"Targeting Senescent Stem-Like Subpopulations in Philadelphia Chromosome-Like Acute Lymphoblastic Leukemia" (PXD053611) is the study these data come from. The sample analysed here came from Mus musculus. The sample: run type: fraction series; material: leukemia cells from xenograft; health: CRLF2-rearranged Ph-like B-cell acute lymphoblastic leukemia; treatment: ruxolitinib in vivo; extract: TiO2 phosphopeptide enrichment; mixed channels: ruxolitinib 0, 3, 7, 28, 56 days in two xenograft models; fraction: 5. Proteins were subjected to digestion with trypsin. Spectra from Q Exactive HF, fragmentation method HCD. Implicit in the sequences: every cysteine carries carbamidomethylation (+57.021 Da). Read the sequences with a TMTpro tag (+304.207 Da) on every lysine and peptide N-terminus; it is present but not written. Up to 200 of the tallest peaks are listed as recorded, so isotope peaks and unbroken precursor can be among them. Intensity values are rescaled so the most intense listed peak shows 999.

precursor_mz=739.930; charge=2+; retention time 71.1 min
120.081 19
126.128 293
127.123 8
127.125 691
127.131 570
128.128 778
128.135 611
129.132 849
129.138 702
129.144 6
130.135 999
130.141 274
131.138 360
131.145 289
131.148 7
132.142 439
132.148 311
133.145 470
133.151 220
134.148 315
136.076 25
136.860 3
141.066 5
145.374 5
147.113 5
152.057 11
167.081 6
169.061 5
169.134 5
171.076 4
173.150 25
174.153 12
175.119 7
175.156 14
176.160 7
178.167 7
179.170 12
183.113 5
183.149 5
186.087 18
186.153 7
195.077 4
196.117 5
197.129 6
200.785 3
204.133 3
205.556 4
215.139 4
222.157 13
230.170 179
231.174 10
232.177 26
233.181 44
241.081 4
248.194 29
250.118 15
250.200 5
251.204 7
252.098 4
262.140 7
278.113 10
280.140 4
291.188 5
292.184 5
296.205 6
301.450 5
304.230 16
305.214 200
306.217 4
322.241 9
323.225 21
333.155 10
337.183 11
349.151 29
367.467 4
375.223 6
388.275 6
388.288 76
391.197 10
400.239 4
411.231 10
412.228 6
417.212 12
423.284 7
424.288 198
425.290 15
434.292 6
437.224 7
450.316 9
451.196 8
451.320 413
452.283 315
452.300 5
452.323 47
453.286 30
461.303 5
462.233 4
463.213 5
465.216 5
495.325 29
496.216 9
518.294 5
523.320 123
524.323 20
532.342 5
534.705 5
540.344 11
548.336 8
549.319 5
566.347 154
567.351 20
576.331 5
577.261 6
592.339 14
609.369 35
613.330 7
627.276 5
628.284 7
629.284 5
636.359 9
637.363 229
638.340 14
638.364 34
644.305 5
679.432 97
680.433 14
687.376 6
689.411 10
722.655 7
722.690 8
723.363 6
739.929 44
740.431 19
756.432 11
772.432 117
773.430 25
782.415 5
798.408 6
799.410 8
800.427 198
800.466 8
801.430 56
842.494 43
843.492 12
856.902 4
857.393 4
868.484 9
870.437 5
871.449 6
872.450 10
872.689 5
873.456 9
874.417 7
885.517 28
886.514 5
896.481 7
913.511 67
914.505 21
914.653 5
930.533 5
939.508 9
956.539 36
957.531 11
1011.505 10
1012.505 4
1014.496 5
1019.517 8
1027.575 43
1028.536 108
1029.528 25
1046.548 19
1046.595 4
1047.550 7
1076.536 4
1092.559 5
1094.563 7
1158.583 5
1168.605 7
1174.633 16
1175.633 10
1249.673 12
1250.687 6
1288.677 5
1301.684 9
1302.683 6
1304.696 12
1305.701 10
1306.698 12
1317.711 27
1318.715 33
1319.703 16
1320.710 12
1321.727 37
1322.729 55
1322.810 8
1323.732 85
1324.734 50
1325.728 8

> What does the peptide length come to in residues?
7 amino acid residues.

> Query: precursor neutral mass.
1477.845 Da [(m/z − 1.00728) × 2].

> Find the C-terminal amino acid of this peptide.
The residue is lysine (K).

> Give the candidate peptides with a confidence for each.
FANYIDK (almost certain, 99%)

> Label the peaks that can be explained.
| m/z | ion |
|---|---|
| 120.081 | immonium F |
| 126.128 | reporter ion |
| 127.123 | reporter ion |
| 127.125 | reporter ion |
| 127.131 | reporter ion |
| 128.128 | reporter ion |
| 128.135 | reporter ion |
| 129.132 | reporter ion |
| 129.138 | reporter ion |
| 129.144 | reporter ion |
| 130.135 | reporter ion |
| 130.141 | reporter ion |
| 131.138 | reporter ion |
| 131.145 | reporter ion |
| 131.148 | reporter ion |
| 132.142 | reporter ion |
| 132.148 | reporter ion |
| 133.145 | reporter ion |
| 133.151 | reporter ion |
| 134.148 | reporter ion |
| 136.076 | immonium Y |
| 186.087 | internal-AN |
| 250.118 | internal-NY-CO |
| 278.113 | internal-NY |
| 305.214 | whole tag |
| 306.217 | whole tag isotope |
| 349.151 | internal-ANY |
| 391.197 | internal-NYI |
| 424.288 | a_1+ |
| 425.290 | a_1+ isotope |
| 434.292 | y_1-NH3+ |
| 451.320 | y_1+ |
| 452.283 | b_1+ |
| 452.323 | y_1+ isotope |
| 453.286 | b_1+ isotope |
| 462.233 | internal-ANYI |
| 495.325 | a_2+ |
| 523.320 | b_2+ |
| 524.323 | b_2+ isotope |
| 548.336 | y_2-H2O+ |
| 549.319 | y_2-NH3+ |
| 566.347 | y_2+ |
| 567.351 | y_2+ isotope |
| 609.369 | a_3+ |
| 637.363 | b_3+ |
| 638.364 | b_3+ isotope |
| 679.432 | y_3+ |
| 680.433 | y_3+ isotope |
| 739.929 | p++ |
| 740.431 | p++ isotope |
| 772.432 | a_4+ |
| 773.430 | a_4+ isotope |
| 782.415 | b_4-H2O+ |
| 800.427 | b_4+ |
| 801.430 | b_4+ isotope |
| 842.494 | y_4+ |
| 843.492 | y_4+ isotope |
| 885.517 | a_5+ |
| 886.514 | a_5+ isotope |
| 896.481 | b_5-NH3+ |
| 913.511 | b_5+ |
| 939.508 | y_5-NH3+ |
| 956.539 | y_5+ |
| 1011.505 | b_6-NH3+ |
| 1012.505 | b_6-NH3+ isotope |
| 1027.575 | y_6+ |
| 1028.536 | b_6+ |

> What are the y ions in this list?
y1, y2, y3, y4, y5 and y6.

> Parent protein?
Vimentin (Vim, P20152), residues 114 to 120.

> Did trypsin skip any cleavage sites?
There are none.

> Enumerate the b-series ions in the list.
b1, b2, b3, b4, b5 and b6.